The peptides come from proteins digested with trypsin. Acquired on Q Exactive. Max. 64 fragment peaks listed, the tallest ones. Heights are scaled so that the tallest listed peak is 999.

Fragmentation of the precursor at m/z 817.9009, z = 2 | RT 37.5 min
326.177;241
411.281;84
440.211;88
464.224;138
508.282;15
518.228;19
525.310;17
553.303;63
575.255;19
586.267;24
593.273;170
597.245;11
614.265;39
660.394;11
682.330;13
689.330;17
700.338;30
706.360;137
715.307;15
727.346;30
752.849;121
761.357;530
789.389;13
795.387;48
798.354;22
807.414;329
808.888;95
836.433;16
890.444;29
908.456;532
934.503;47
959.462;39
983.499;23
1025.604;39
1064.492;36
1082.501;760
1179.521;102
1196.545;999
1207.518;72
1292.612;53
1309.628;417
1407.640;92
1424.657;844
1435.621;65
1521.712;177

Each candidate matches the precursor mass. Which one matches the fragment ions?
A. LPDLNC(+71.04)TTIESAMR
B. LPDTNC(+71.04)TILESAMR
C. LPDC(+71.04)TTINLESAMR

A

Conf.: 90%
Assigned peaks:
b_3 326.18
b_5 553.30
y_5 593.27
internal-PDLNC(+71.04) 614.27
y_6-NH3 689.33
y_6 706.36
internal-PDLNC(+71.04)T 715.31
b_6 727.35
y_13-NH3++ 752.85
y_13++ 761.36
y_7-H2O 789.39
y_7 807.41
prec-H2O++ 808.89
y_8-H2O 890.44
y_8 908.46
y_9-H2O 1064.49
y_9 1082.50
y_10-NH3 1179.52
y_10 1196.55
y_11-NH3 1292.61
y_11 1309.63
y_12-NH3 1407.64
y_12 1424.66
y_13 1521.71